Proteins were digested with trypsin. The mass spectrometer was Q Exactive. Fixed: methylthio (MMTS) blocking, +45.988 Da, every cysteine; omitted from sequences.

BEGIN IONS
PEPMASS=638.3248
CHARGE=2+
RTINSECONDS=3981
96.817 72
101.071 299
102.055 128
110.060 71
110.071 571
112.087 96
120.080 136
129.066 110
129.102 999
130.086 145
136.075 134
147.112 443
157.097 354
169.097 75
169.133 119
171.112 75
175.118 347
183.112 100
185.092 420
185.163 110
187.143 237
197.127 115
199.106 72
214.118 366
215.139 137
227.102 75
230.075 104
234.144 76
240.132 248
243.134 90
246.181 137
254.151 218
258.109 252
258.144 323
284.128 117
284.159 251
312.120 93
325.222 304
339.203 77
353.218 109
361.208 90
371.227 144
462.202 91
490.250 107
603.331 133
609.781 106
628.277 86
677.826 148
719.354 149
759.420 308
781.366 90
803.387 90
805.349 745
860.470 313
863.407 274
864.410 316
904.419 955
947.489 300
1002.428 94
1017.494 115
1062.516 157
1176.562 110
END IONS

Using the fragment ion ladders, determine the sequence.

The precursor ion (m/z 638.3248, charge 2+) has a neutral mass of 1274.635 Da.

y series, reading in from the C-terminus, initial value water plus a proton (19.018):
y1 147.112: +128.094 = K
y2 246.181: +99.069 = V
y3 361.208: +115.027 = D
y4 490.250: +129.042 = E
y5 603.331: +113.081 = L/I
y ion 759.420: +156.089 = perhaps R, or G + V (order unknown)
y ion 860.470: +101.050 = T
y ion 947.489: +87.019 = S
y ion 1062.516: +115.027 = D
y ion 1176.562: +114.046 = N
Last y -> MH+ (whole peptide): 99.08 = V

Result: VNDST[156.089 Da]LEDVK, incomplete where a mass is shown. L is written for L/I.

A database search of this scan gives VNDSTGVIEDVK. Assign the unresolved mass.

156.089 = GV (calculated 156.090)
Calculated mass 1274.635 Da; observed 1274.635 Da.

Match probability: 99%
Ion assignments:
ion	m/z
Imm-E	102.055
y1-H2O	129.102
y1-NH3	130.086
y1	147.112
b2	214.118
internal TGV-H2O	240.132
y2	246.181
internal TGV	258.144
b3-NH3	312.120
y3	361.208
internal TGVI	371.227
y4	490.250
y5	603.331
y7	759.420
y8	860.470
y9	947.489
y10	1062.516
y11	1176.562